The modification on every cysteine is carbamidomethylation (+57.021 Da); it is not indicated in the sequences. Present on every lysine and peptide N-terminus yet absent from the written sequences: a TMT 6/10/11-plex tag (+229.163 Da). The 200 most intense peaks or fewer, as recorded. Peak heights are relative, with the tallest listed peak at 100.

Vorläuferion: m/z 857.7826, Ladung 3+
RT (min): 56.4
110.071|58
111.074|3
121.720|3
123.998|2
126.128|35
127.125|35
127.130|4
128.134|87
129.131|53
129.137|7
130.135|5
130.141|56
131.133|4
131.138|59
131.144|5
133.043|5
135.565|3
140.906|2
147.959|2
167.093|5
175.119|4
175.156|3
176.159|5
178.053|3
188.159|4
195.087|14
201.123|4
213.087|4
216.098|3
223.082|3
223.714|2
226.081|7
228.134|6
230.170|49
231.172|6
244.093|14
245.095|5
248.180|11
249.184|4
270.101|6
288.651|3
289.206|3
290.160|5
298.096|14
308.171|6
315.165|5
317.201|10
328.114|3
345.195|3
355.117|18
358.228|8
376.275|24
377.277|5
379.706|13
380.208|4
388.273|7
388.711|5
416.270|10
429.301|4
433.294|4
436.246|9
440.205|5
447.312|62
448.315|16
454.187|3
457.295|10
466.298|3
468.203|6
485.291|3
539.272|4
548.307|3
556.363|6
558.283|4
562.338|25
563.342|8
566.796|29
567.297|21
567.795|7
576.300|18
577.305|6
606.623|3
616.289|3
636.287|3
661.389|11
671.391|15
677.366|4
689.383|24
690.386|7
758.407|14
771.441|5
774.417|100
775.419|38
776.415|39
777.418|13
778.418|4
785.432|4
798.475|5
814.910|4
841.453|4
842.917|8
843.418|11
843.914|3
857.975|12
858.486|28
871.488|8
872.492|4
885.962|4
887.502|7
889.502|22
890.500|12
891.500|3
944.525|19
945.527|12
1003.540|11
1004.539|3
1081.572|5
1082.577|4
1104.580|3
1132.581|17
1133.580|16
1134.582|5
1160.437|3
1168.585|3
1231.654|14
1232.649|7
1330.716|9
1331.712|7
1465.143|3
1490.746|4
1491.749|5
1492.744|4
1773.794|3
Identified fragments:
* 110.071 = imm(H)
* 111.074 = imm(H) 13C
* 126.128 = reporter
* 127.125 = reporter
* 127.130 = reporter
* 128.134 = reporter
* 129.131 = reporter
* 129.137 = reporter
* 130.135 = reporter
* 130.141 = reporter
* 131.133 = reporter
* 131.138 = reporter
* 131.144 = reporter
* 133.043 = imm(C(cam))
* 167.093 = internal-HG-CO
* 195.087 = internal-HG
* 201.123 = internal-IS
* 213.087 = internal-PD
* 216.098 = internal-NE-CO
* 226.081 = internal-NE-H2O
* 228.134 = internal-IN
* 230.170 = intact tag
* 231.172 = intact tag 13C
* 244.093 = internal-NE
* 245.095 = internal-NE 13C
* 270.101 = internal-CH-CO
* 289.206 = a(1)
* 298.096 = internal-CH
* 308.171 = internal-HGI
* 315.165 = internal-SIN
* 317.201 = b(1)
* 328.114 = internal-PDD
* 355.117 = internal-CHG
* 376.275 = y(1)
* 377.277 = y(1) 13C
* 388.273 = a(2)
* 416.270 = b(2)
* 429.301 = y(2)-H2O
* 447.312 = y(2)
* 448.315 = y(2) 13C
* 454.187 = internal-VCHG
* 468.203 = internal-CHGI
* 548.307 = a(3)
* 562.338 = y(3)
* 563.342 = y(3) 13C
* 576.300 = b(3)
* 577.305 = b(3) 13C
* 661.389 = a(4)
* 677.366 = y(4)
* 689.383 = b(4)
* 690.386 = b(4) 13C
* 758.407 = b(5)-H2O
* 774.417 = y(5)
* 775.419 = y(5) 13C
* 776.415 = b(5)
* 777.418 = b(5) 13C
* 778.418 = b(5) 13C2
* 842.917 = b(13)²⁺
* 843.418 = b(13)²⁺ 13C
* 843.914 = b(13)²⁺ 13C2
* 871.488 = b(6)-H2O
* 872.492 = b(6)-H2O 13C
* 887.502 = y(6)
* 889.502 = b(6)
* 890.500 = b(6) 13C
* 891.500 = b(6) 13C2
* 944.525 = y(7)
* 945.527 = y(7) 13C
* 1003.540 = b(7)
* 1004.539 = b(7) 13C
* 1081.572 = y(8)
* 1082.577 = y(8) 13C
* 1132.581 = b(8)
* 1133.580 = b(8) 13C
* 1134.582 = b(8) 13C2
* 1231.654 = b(9)
* 1232.649 = b(9) 13C
* 1330.716 = b(10)
* 1331.712 = b(10) 13C
* 1490.746 = b(11)
* 1491.749 = b(11) 13C
* 1492.744 = b(11) 13C2
Peptide candidates:
#1 SVCISINEVVCHGIPDDAK - 0.99
Mods: only the fixed ones; Elemental formula: C104[13C]8H185N27[15N]2O35S2; Calculated mass: 2570.3238 Da; Precursor error: +0.8 ppm; Intensity explained: 81%; Neutral mass: 2570.326 Da; Order not shown by the fragments: none

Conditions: Proteolysis was carried out with trypsin.